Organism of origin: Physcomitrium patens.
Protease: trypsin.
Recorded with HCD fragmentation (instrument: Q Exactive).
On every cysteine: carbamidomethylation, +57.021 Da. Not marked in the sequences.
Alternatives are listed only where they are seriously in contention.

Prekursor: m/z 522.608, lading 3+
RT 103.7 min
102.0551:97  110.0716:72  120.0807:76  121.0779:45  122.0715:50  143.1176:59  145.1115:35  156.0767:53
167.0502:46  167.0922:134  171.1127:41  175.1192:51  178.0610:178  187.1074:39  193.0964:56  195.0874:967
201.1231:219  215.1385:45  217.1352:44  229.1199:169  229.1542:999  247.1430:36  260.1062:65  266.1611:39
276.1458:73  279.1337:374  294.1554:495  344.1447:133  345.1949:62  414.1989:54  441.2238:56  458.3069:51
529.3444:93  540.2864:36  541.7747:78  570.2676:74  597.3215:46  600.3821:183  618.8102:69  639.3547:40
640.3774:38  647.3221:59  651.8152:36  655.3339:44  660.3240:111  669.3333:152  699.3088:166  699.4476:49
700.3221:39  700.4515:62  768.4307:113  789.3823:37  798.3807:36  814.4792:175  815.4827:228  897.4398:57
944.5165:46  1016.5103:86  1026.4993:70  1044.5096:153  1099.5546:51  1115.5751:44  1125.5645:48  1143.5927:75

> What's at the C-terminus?
Residue: leucine or isoleucine (L/I).

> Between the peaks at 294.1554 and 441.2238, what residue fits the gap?
Measured gap 147.0684 versus residue mass 147.0684: a match to phenylalanine (F).

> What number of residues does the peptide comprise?
It contains 14 residues.

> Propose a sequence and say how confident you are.
GHVFEEVQRPGTPL
Certainty: 99%

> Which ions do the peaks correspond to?
229.1542 (y2), 640.3774 (y6), 768.4307 (y7), 195.0874 (b2), 294.1554 (b3), 441.2238 (b4), 570.2676 (b5), 699.3088 (b6), 798.3807 (b7), 541.7747 (b9++), 618.8102 (b11++), 669.3333 (b12++), 276.1458 (b3-H2O), 660.3240 (b12-H2O++), 167.0922 (a2), 266.1611 (a3), 201.1231 (internal-EV-CO), 229.1199 (internal-EV), 247.1430 (internal-VF), 102.0551 (immonium E), 110.0716 (immonium H), 120.0807 (immonium F)

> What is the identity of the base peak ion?
m/z 229.1542 represents y2, namely the last 2 residues (PL), charge 1+.

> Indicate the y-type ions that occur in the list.
y2, y6 and y7.